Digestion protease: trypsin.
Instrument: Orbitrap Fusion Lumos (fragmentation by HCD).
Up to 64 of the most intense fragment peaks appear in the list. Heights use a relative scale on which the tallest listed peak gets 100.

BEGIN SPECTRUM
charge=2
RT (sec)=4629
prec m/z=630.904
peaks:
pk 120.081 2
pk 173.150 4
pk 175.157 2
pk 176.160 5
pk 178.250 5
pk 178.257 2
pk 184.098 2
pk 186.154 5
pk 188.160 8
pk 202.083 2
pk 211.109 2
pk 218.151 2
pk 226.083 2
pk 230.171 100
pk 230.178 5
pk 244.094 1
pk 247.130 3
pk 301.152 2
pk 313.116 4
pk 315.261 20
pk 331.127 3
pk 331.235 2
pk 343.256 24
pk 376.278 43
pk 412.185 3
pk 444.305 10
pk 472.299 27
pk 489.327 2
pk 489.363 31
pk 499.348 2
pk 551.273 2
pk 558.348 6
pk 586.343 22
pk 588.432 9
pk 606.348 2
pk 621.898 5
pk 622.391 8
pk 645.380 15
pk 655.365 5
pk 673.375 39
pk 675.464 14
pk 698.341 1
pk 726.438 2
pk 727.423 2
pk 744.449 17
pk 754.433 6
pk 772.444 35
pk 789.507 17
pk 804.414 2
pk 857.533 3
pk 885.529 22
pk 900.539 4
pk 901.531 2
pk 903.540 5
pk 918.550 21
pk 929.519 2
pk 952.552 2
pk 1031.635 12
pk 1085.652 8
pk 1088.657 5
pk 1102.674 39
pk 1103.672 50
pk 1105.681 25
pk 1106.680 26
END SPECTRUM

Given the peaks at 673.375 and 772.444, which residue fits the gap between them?
The step is 99.069; valine (V) has residue mass 99.068 and matches it.

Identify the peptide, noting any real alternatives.
[TMT6plex]-LENSVIK[TMT6plex] (very strong, 99%)

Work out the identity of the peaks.
202.083	internal NS
226.083	internal EN-H2O
230.171	cleaved tag
244.094	internal EN
301.152	internal NSV
313.116	internal ENS-H2O
315.261	a1
331.127	internal ENS
343.256	b1
376.278	y1
444.305	a2
472.299	b2
489.363	y2
558.348	a3
586.343	b3
588.432	y3
621.898	precursor-H2O²⁺
622.391	precursor-NH3²⁺
645.380	a4
655.365	b4-H2O
673.375	b4
675.464	y4
744.449	a5
754.433	b5-H2O
772.444	b5
789.507	y5
857.533	a6
885.529	b6
900.539	y6-H2O
901.531	y6-NH3
918.550	y6

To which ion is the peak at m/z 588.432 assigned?
The ion y3 gives the peak at m/z 588.432; it corresponds to the last 3 residues (VIK), charge 1+.

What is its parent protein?
Ribose-phosphate pyrophosphokinase (prs, B8FY56), residues 261 to 267.

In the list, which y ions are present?
y1, y2, y3, y4, y5 and y6.

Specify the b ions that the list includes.
b1, b2, b3, b4, b5 and b6.